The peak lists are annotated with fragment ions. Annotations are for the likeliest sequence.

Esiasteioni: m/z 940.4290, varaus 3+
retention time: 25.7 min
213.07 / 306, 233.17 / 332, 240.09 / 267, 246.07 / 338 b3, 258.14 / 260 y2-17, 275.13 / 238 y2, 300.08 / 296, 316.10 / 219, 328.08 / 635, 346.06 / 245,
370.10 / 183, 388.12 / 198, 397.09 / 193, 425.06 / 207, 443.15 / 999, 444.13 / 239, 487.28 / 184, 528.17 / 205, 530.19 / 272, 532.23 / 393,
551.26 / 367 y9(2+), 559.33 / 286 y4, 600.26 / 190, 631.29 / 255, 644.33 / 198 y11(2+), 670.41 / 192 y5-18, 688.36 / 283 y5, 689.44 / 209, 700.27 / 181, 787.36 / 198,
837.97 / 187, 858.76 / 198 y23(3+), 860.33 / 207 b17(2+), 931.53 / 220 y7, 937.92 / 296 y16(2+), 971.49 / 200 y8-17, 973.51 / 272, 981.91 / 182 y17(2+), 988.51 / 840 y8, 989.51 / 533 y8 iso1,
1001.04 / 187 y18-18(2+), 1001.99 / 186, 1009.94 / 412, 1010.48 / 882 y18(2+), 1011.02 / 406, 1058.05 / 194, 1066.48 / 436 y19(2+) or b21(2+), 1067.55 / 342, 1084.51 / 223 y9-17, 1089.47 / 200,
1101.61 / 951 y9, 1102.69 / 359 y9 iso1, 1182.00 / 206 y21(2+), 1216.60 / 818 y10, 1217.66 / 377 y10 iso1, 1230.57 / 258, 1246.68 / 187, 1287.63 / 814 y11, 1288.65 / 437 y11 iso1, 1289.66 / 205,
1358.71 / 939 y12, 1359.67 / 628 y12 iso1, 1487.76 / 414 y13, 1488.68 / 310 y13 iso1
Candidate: SASPDDDLGSSNWEAADLGNEERKQK - 99%
Calculated monoisotopic mass: 2818.2642 Da; Precursor mass error: +0.4 ppm; Bonds covered: 15 of 25; From protein: Small acidic protein (SMAP, O00193); Position in protein: 15-40; Residues whose order the peaks leave open: S1-S3, P4-D5, D6-L8, S11-W13, N20-E21, R23-K24, Q25-K26

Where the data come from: Sample species: Homo sapiens. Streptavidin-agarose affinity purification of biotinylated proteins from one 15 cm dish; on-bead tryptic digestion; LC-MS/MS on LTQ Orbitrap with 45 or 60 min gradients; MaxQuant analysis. The sample: strain: HEK293A; material: cells; genotype: co-transfected NTD-RRP1B and CTD-PP1g split TurboID; treatment: biotin labeling; time: 4 h biotin labeling; extract: streptavidin affinity purification, on-bead digestion. Cleaved with trypsin. Instrument = LTQ Orbitrap; fragmentation = HCD. Fragment tolerance: 0.5 m/z.